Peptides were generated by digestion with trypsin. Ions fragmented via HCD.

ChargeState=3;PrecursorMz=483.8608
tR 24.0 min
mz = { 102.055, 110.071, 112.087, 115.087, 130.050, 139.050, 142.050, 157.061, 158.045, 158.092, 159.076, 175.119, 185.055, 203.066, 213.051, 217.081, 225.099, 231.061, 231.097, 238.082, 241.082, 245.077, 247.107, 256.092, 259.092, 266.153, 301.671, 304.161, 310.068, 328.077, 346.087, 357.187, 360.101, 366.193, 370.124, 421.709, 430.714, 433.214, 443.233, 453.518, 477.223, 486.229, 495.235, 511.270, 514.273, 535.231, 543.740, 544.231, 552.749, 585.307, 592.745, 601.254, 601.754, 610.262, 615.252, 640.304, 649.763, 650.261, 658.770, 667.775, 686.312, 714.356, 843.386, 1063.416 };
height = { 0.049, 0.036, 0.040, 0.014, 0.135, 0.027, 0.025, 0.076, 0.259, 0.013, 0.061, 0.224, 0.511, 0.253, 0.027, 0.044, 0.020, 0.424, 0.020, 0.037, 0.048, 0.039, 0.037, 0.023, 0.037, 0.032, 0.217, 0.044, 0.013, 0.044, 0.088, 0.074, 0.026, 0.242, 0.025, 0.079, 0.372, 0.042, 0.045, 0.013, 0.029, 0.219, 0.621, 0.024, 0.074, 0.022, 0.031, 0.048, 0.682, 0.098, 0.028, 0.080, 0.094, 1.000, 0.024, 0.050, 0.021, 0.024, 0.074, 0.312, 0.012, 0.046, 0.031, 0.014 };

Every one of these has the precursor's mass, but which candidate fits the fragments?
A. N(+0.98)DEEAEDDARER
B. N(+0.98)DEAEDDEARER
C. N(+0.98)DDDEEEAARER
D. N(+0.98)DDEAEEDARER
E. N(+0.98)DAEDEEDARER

C
Matches among the b and y ions: 7 for A, 7 for B, 12 for C, 8 for D and 6 for E.

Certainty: 90%
Marked peaks:
m/z 610.262: y10^2+
m/z 552.749: y9^2+
m/z 495.235: y8^2+
m/z 231.061: b2
m/z 430.714: y7^2+
m/z 667.775: y11^2+
m/z 203.066: a2
m/z 366.193: y6^2+
m/z 175.119: y1
m/z 486.229: y8-18^2+
m/z 301.671: y5^2+
m/z 585.307: y5-17
m/z 601.754: y10-17^2+
m/z 346.087: b3
m/z 601.254: y10-18^2+
m/z 421.709: y7-18^2+
m/z 357.187: y6-18^2+
m/z 658.770: y11-18^2+
m/z 514.273: y4-17
m/z 102.055: immonium E
m/z 241.082: int(EE-18)
m/z 544.231: y9-17^2+
m/z 714.356: y6-17
m/z 443.233: y3-17
m/z 328.077: b3-18
m/z 304.161: y2
m/z 217.081: int(DE-28)
m/z 112.087: immonium R-17
m/z 245.077: int(DE)
m/z 259.092: int(EE)
m/z 266.153: y4^2+
m/z 843.386: y7-17
m/z 543.740: y9-18^2+
m/z 213.051: b2-18
m/z 360.101: int(DDE)
m/z 231.097: int(EE-28)
m/z 158.092: y1-17